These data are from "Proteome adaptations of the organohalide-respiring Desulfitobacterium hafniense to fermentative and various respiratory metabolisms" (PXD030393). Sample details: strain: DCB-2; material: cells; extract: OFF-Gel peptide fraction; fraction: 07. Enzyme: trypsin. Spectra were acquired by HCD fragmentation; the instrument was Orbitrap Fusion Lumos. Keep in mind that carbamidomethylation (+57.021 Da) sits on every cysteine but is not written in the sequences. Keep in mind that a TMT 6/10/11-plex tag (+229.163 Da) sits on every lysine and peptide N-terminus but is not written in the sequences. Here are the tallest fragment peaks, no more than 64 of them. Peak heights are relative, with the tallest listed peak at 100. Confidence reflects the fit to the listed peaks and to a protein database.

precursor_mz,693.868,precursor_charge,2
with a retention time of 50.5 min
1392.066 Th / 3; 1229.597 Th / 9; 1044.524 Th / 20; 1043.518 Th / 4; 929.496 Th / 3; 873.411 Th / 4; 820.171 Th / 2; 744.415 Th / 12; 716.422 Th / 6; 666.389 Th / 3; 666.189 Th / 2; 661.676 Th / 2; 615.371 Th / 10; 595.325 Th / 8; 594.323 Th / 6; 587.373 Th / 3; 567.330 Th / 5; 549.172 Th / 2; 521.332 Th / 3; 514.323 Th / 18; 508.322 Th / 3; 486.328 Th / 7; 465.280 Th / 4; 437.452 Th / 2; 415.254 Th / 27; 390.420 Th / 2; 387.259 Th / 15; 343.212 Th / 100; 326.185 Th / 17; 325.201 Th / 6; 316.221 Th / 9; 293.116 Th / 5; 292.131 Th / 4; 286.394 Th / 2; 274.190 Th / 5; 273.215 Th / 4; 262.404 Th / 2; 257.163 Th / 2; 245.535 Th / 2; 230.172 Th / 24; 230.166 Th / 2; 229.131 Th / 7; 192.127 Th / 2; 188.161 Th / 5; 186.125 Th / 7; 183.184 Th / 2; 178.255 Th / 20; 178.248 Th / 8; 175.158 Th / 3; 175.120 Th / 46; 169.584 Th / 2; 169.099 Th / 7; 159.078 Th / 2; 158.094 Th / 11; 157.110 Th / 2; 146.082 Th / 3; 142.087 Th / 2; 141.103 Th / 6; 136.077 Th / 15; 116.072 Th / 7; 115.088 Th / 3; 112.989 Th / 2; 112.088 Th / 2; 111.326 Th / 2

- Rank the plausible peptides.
  NAVTQ(+0.98)AGGDPAR [99%]

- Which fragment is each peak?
  175.12	y1 +R
343.21	y3 +PA
873.41	y9
1043.52	y11 +AV
415.25	b2 +NA
514.32	b3 +V
615.37	b4 +T
744.42	b5 +Q(+0.98)
929.50	b8 +AGG
1044.52	b9 +D
157.11	y1-H2O
158.09	y1-NH3
229.13	y2-NH3
325.20	y3-H2O
326.19	y3-NH3
316.22	a1
387.26	a2
486.33	a3
587.37	a4
716.42	a5
141.10	internal-PA-CO
169.10	internal-PA
112.09	imm R-NH3
230.17	cleaved tag

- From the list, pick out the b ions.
  b2, b3, b4, b5, b8 and b9.